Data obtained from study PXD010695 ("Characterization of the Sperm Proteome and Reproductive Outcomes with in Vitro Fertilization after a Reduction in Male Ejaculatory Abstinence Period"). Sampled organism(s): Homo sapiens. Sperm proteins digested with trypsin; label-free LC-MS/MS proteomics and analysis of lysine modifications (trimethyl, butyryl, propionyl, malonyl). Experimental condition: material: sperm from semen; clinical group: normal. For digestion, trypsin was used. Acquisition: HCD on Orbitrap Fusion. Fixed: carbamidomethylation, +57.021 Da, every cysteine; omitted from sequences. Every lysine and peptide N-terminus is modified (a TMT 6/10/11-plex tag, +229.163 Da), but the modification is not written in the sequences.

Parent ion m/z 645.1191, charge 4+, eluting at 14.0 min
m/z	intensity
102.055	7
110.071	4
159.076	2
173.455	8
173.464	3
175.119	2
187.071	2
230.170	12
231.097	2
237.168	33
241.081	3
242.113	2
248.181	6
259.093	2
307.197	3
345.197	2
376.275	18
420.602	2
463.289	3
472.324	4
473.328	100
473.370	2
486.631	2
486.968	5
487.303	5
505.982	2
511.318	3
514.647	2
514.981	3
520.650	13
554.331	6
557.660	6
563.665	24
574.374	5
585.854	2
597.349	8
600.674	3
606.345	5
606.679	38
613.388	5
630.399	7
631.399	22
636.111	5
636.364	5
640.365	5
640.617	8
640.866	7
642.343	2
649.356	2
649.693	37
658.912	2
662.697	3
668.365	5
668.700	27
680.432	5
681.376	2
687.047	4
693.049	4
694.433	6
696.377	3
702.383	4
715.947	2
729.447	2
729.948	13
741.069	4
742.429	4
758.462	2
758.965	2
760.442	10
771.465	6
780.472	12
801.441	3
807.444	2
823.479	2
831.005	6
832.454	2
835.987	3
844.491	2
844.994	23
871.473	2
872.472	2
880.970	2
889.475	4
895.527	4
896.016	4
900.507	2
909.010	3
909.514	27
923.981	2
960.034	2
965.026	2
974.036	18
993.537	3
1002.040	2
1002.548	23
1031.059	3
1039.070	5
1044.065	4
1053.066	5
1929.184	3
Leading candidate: DKKAEGAATEEEGTPK (confidence 0.99)
Monoisotopic mass: 2576.4469 Da
Share of listed intensity explained: 76%
Bond coverage: 12 of 15
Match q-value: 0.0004
From protein: Brain acid soluble protein 1 (BASP1, P80723)
Measured neutral mass: 2576.447 Da
Residues the ladder does not order: K2-E5
Matched peaks: y1 at 376.275; y2 at 473.328; y2²⁺ at 237.168; y3 at 574.374; y4 at 631.399; y5 at 760.442; y6 at 889.475; b1 at 345.197; b5²⁺ at 630.399; b5³⁺ at 420.602; b6²⁺ at 658.912; b7²⁺ at 694.433; b7³⁺ at 463.289; b8²⁺ at 729.948; b8³⁺ at 486.968; b9²⁺ at 780.472; b9³⁺ at 520.650; b10²⁺ at 844.994; b10³⁺ at 563.665; b11²⁺ at 909.514; b11³⁺ at 606.679; b12²⁺ at 974.036; b12³⁺ at 649.693; b13²⁺ at 1002.548; b13³⁺ at 668.700; b14²⁺ at 1053.066; b14³⁺ at 702.383; y4-H2O at 613.388; y4-H2O²⁺ at 307.197; y5-H2O at 742.429; y6-H2O at 871.473; b9-H2O²⁺ at 771.465; b10-H2O²⁺ at 835.987; b11-H2O²⁺ at 900.507; b12-H2O²⁺ at 965.026; b13-H2O²⁺ at 993.537; b14-H2O²⁺ at 1044.065; precursor-H2O⁴⁺ at 640.617; precursor-NH3⁴⁺ at 640.866; int GT at 159.076; int EG at 187.071; int TE at 231.097; int EE-H2O at 241.081; int EE at 259.093; Imm-E at 102.055; whole tag at 230.170; b8³⁺ isotope at 487.303; y6-H2O isotope at 872.472